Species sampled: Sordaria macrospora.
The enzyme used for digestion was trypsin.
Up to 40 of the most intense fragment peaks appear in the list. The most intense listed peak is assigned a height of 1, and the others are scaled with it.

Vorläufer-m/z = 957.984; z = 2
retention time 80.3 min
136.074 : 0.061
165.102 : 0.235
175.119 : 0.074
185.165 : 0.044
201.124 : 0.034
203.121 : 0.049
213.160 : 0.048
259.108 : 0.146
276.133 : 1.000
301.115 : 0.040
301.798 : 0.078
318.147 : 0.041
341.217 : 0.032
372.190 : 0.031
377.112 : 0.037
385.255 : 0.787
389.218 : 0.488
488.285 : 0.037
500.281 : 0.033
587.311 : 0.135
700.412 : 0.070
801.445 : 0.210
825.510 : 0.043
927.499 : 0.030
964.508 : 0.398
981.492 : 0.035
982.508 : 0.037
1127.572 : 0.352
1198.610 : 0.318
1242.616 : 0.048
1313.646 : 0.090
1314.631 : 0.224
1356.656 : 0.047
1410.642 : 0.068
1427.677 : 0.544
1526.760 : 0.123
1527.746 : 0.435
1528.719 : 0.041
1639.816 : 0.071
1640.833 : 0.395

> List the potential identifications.
1. FQLVNDAYYTLSDPLR: 0.99

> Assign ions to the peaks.
136.07 Y immonium | 175.12 y1 | 185.17 internal-LV-CO | 201.12 internal-LS | 213.16 internal-LV | 259.11 b2-NH3 | 276.13 b2 | 301.12 internal-NDA | 341.22 internal-QLV | 372.19 b3-NH3 | 385.26 y3 | 389.22 b3 | 488.29 b4 | 500.28 y4 | 587.31 y5 | 801.45 y7 | 964.51 y8 | 1127.57 y9 | 1198.61 y10 | 1313.65 y11 | 1410.64 y12-NH3 | 1427.68 y12 | 1639.82 y14

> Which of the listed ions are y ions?
y1, y3, y4, y5, y7, y8, y9, y10, y11, y12 and y14.

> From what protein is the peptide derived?
J domain-containing protein (SMACR_05979, A0A8S8ZX91), residues 54 to 69.

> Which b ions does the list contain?
b2, b3 and b4.